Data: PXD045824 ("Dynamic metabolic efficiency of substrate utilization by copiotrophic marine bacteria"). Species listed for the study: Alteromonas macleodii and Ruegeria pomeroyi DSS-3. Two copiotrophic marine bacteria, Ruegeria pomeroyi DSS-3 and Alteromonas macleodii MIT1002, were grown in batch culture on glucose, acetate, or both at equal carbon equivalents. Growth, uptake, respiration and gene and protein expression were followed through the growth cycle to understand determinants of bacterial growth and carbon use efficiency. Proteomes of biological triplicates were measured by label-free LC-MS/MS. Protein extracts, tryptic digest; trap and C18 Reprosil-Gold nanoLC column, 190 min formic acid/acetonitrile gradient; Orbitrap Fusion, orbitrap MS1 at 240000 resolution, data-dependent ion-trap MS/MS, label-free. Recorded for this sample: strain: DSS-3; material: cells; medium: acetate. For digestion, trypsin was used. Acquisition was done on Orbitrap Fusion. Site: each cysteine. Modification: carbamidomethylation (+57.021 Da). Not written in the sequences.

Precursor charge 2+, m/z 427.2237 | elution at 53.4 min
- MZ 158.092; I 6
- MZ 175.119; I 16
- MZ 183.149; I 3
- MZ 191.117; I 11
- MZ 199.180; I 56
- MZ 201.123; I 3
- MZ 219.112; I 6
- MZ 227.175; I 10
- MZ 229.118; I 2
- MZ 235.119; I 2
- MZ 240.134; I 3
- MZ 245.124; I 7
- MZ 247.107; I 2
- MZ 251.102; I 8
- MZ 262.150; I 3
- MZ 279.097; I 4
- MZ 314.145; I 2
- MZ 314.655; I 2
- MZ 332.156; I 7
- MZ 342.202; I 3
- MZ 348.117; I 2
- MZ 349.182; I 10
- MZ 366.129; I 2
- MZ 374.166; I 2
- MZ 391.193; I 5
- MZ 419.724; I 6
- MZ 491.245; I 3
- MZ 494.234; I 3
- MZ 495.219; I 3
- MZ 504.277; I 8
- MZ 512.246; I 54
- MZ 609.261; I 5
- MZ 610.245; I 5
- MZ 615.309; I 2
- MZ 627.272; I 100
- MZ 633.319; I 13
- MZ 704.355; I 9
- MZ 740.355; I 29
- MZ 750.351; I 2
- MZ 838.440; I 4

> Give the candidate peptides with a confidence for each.
LLDYSSR
Assignment confidence: 99%

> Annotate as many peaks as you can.
158.09 [y1-NH3]; 175.12 [y1]; 199.18 [a2]; 201.12 [int. LD-CO]; 227.18 [b2]; 229.12 [int. LD]; 245.12 [y2-NH3]; 251.10 [int. YS]; 262.15 [y2]; 279.10 [int. DY]; 332.16 [y3-NH3]; 342.20 [b3]; 348.12 [int. DYS-H2O]; 349.18 [y3]; 366.13 [int. DYS]; 494.23 [y4-H2O]; 495.22 [y4-NH3]; 512.25 [y4]; 609.26 [y5-H2O]; 610.25 [y5-NH3]; 627.27 [y5]; 740.36 [y6]
Another precursor seems to contribute: FAELSER/2 at m/z 426.22, with 219.11 [b2]; 391.19 [y3]; 504.28 [y4]; 633.32 [y5]; 704.36 [y6]